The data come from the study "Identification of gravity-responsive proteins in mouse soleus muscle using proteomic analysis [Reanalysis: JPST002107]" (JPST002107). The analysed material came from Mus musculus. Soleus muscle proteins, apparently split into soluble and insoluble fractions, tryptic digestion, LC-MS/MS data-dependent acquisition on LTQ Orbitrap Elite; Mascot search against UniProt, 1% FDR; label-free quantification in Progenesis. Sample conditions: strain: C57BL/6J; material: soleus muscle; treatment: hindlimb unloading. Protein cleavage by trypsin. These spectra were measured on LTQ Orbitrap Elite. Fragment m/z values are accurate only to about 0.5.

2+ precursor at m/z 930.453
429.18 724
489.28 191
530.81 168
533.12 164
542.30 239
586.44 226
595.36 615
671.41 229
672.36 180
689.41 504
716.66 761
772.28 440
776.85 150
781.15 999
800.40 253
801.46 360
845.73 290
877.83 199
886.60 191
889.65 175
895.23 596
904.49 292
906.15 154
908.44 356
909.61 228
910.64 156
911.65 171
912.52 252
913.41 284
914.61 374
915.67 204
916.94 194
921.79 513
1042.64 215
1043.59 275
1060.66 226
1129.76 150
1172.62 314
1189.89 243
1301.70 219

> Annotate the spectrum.
ion	m/z
y4	489.28
y6	689.41
y9	1060.66
y9++	530.81
y10++	595.36
y12++	716.66
y13++	781.15
y14++	845.73
b3	429.18
b4	542.30
b5	671.41
b6	800.40
y9-NH3	1043.59
y11-NH3	1301.70
b8 or y9-H2O	1042.64
parent-H2O++	921.79

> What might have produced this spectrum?
[Carbamidomethyl]-IEELEEEIEAERASR
Confidence: strong
Competing matches: none

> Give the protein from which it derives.
Myosin-2 (Myh2, G3UW82), residues 1122 to 1136 (shared; other genes: 3).

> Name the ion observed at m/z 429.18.
m/z 429.18 is labelled b3, which refers to the first 3 residues (IEE), charge 1+.